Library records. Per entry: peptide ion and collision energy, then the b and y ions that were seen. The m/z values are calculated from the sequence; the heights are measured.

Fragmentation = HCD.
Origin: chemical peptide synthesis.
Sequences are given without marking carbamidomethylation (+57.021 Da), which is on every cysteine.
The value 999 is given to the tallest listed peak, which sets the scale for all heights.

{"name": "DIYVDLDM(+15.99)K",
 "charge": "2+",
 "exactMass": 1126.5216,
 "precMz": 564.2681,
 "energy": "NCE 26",
 "mz_values": [147.113,229.118,294.148,392.182,409.175,450.213,491.250,522.259,606.277,637.286,736.355,899.418],
 "intensity_values": [10,370,100,230,70,200,30,100,30,569,490,999],
 "label": ["y1","b2","y2","b3","y3","y7^2","b4","y4","b5","y5","y6","y7"]}

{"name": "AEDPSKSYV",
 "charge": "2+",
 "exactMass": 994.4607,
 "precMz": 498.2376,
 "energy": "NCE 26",
 "mz_values": [118.086,201.087,281.150,316.114,340.684,398.198,496.277,583.309,628.294,680.361,715.326,795.388,878.389,924.431],
 "intensity_values": [200,729,40,420,190,140,40,100,20,999,90,739,180,20],
 "label": ["y1","b2","y2","b3","y6^2","y7^2","y4","y5","b6","y6","b7","y7","b8","y8"]}

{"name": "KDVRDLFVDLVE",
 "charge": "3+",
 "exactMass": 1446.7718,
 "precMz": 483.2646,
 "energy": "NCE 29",
 "mz_values": [148.060,244.129,247.129,437.743,487.277,544.790,601.332,614.326,650.867,727.410,874.478,973.547,1088.573,1201.658],
 "intensity_values": [859,10,80,50,90,999,659,10,80,20,30,20,140,60],
 "label": ["y1","b2","y2","b7^2","b8^2","b9^2","b10^2","b5","b11^2","b6","b7","b8","b9","b10"]}

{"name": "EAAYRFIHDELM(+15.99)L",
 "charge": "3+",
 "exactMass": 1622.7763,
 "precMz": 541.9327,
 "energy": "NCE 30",
 "mz_values": [132.102,201.087,279.137,494.754,521.264,552.267,591.289,616.788,673.330,712.356,738.357,746.848,851.441,988.500],
 "intensity_values": [400,50,75,87,25,200,25,999,624,37,150,225,100,50],
 "label": ["y1","b2","y2","b8^2","y4","b9^2","b5","b10^2","b11^2","y11^2","b6","b12^2","b7","b8"]}

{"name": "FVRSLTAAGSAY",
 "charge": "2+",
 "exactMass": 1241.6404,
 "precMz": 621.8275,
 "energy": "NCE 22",
 "mz_values": [182.081,247.144,253.118,340.150,397.172,403.245,423.745,452.256,468.209,495.772,531.291,539.246,603.361,640.294,704.409,775.446,846.483,903.505,990.537,996.511,1061.574],
 "intensity_values": [911,175,999,280,245,53,210,315,228,683,386,88,123,70,210,368,561,386,841,70,596],
 "label": ["y1","b2","y2","y3","y4","b3","b8^2","b9^2","y5","b10^2","b11^2","y6","b5","y7","b6","b7","b8","b9","b10","y10","b11"]}

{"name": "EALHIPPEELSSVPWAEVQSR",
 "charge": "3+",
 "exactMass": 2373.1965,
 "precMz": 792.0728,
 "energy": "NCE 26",
 "mz_values": [175.119,390.210,486.749,489.278,508.756,536.283,564.314,565.298,608.814,618.321,652.330,689.358,875.437,887.462,972.490,1016.505,1129.589,1158.590,1402.721],
 "intensity_values": [40,10,420,20,110,20,60,170,20,50,10,90,60,40,999,140,20,20,70],
 "label": ["y1","y3","y8^2","y4","b9^2","y9^2","b5","b10^2","b11^2","y5","b12^2","y6","y7","b8","y8","b9","b10","y10","b13"]}

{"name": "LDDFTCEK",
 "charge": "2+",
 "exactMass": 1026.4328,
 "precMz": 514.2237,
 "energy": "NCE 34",
 "mz_values": [147.113,229.118,276.155,344.145,400.168,436.186,537.234,684.302,799.329,914.356],
 "intensity_values": [80,390,180,210,20,500,569,430,899,999],
 "label": ["y1","b2","y2","b3","y6^2","y3","y4","y5","y6","y7"]}